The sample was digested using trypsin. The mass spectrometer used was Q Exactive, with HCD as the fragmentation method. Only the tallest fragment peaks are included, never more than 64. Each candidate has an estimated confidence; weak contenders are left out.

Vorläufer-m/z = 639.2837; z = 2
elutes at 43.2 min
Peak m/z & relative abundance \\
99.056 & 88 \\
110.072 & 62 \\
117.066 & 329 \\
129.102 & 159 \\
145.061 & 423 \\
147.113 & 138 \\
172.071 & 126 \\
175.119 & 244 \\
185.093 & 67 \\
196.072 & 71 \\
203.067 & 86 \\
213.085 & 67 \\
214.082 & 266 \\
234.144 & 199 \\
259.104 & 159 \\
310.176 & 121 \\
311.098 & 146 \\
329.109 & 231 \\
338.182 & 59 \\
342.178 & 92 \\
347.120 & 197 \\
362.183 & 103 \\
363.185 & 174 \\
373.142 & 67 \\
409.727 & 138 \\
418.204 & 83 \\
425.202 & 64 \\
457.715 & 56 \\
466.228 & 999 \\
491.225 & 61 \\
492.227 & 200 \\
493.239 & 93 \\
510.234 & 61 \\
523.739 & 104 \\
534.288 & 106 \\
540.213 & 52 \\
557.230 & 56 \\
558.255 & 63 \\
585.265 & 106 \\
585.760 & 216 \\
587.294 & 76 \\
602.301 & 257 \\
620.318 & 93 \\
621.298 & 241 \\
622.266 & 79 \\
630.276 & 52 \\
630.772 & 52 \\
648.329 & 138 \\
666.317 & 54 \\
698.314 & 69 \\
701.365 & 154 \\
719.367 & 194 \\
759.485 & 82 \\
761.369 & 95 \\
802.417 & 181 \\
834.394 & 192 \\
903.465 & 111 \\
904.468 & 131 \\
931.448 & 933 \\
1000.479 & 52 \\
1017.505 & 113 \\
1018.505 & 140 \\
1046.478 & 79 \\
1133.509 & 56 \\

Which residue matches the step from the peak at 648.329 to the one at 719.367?
gap=71.038; residue=alanine (A); residue mass=71.037

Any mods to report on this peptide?
Nope.

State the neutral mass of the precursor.
With 1.00728 as the proton mass, (m/z − 1.00728) × 2 = 1276.553 Da.

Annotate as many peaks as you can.
a2+ at 117.066, y1-H2O+ at 129.102, b2+ at 145.061, y1+ at 147.113, int. DP-CO at 185.093, int. SD at 203.067, int. DP at 213.085, b3-H2O+ at 214.082, y2+ at 234.144, b4-H2O+ at 329.109, b4+ at 347.120, y9-NH3++ at 457.715, y9++ at 466.228, y10++ at 523.739, y5+ at 534.288, y11-H2O++ at 558.255, precursor-H2O++ at 630.276, precursor-NH3++ at 630.772, y6+ at 648.329, y7+ at 719.367, y8+ at 834.394, y9+ at 931.448, y10+ at 1046.478, y11+ at 1133.509

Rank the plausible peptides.
GSSDPDANSNVSK [confident]